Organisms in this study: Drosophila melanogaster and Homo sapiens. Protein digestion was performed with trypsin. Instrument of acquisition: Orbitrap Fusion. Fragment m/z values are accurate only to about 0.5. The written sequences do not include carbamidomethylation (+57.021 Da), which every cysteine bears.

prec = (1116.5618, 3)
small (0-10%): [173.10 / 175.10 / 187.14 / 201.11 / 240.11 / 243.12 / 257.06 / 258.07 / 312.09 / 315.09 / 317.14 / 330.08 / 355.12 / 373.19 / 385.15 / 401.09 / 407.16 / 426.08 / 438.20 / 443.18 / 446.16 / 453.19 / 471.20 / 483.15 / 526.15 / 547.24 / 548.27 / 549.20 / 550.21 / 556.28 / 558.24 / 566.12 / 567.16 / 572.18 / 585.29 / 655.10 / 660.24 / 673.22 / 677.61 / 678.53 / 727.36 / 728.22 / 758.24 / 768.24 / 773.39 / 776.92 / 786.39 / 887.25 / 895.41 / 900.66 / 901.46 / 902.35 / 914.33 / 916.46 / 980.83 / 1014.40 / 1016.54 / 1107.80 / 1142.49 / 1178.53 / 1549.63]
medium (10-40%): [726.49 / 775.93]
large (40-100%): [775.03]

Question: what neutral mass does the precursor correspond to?
From (m/z − 1.00728) × 3 we get 3346.664 Da.

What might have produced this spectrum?
LESVEDLQQSVDAQQEPPPDQIQLLTEAAR 99%

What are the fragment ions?
175.10 is y1, 243.12 is b2, 312.09 is b3-H2O, 317.14 is y3, 330.08 is b3, 446.16 is y4, 547.24 is y5, 558.24 is b5, 660.24 is y6, 673.22 is b6, 726.49 is y13++, 773.39 is y7, 775.03 is y14++, 786.39 is b7, 901.46 is y8, 902.35 is y8 isotope, 914.33 is b8

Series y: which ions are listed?
y1, y3, y4, y5, y6, y7, y8, y13 and y14.

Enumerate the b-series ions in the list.
b2, b3, b5, b6, b7 and b8.

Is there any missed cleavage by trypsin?
Missed cleavages: none.

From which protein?
LP01188p (Tox4, Q9W0D2, Drosophila melanogaster), residues 175 to 204.